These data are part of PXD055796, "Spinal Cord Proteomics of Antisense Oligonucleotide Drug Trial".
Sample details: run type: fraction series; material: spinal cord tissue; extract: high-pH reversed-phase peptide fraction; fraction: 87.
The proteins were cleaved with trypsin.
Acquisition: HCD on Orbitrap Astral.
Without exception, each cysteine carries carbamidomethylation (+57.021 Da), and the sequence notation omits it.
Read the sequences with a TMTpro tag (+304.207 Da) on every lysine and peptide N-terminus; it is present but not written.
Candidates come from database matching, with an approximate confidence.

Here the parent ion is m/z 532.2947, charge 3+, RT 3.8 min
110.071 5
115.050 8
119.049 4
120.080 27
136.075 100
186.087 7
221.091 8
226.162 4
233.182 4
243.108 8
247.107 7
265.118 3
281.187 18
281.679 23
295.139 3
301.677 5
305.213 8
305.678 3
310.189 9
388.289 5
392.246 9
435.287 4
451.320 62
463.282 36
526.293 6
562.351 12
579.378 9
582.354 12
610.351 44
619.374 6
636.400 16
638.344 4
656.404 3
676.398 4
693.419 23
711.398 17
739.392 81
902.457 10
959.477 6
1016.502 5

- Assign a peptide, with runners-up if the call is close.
  SAFEYGGQK
Posterior probability: 0.99
Could also be: none

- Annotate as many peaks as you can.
  115.05,internal-GG
120.08,imm F
136.08,imm Y
186.09,internal-GQ
221.09,internal-YG
226.16,y(1)^2
243.11,internal-GGQ
281.68,y(2)-NH3^2
305.21,tag ion
310.19,y(3)-NH3^2
392.25,b(1)
435.29,a(2)
451.32,y(1)
463.28,b(2)
526.29,precursor-H2O^3
562.35,y(2)-NH3
579.38,y(2)
582.35,a(3)
610.35,b(3)
619.37,y(3)-NH3
636.40,y(3)
676.40,y(4)-NH3
693.42,y(4)
711.40,a(4)
739.39,b(4)
902.46,b(5)
959.48,b(6)
1016.50,b(7)

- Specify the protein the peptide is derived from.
  Delta-1-pyrroline-5-carboxylate dehydrogenase, mitochondrial (ALDH4A1, P30038), residues 339 to 347.

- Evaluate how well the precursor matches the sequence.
  The expected m/z is 532.2955, making the error -1.6 ppm.

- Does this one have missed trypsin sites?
  The peptide contains none.